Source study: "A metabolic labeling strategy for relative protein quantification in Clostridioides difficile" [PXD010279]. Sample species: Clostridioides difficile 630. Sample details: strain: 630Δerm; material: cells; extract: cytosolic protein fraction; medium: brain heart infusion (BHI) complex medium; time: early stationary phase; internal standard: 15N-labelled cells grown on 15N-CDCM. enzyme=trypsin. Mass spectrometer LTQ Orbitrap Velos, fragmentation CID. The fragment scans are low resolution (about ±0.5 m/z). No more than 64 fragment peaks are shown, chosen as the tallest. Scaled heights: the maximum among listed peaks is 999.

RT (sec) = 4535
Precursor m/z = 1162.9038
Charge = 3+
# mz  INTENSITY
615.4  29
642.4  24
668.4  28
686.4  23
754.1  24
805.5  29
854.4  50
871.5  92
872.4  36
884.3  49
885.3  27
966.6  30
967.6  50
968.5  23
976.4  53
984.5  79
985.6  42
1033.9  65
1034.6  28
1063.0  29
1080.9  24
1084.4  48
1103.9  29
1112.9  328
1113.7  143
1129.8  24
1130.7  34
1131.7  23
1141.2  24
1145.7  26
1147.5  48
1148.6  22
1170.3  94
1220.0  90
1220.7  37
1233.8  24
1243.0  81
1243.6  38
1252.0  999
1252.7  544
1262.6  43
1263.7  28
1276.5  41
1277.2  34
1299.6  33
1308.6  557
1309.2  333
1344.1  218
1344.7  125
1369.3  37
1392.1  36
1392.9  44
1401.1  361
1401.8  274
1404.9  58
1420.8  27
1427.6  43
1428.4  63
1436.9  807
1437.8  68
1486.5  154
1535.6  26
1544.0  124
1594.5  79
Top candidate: no confident match